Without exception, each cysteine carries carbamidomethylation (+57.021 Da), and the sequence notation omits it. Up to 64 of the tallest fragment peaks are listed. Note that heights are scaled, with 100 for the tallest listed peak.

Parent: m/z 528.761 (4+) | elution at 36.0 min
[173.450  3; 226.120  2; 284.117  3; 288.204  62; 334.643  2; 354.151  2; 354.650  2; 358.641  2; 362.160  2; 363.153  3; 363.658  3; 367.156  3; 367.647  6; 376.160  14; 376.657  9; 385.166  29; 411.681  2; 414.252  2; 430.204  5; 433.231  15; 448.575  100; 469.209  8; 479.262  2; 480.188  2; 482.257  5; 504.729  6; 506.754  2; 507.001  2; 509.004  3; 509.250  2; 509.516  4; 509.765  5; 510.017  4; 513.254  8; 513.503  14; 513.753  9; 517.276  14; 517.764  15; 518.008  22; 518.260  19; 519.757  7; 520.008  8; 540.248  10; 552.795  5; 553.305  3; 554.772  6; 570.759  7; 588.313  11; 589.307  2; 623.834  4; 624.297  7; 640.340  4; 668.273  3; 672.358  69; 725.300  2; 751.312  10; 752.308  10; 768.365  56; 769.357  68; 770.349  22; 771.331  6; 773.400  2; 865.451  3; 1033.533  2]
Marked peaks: no assignments
Proposed peptides: none found
Precursor neutral mass: 2111.015 Da

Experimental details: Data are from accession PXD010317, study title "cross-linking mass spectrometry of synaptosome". Source organism: Mus musculus. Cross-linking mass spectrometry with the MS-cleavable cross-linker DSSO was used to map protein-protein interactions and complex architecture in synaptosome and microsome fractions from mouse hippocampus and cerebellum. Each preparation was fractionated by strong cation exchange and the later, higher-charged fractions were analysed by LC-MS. Digested with trypsin. Instrument: LTQ Orbitrap Elite (fragmentation by CID).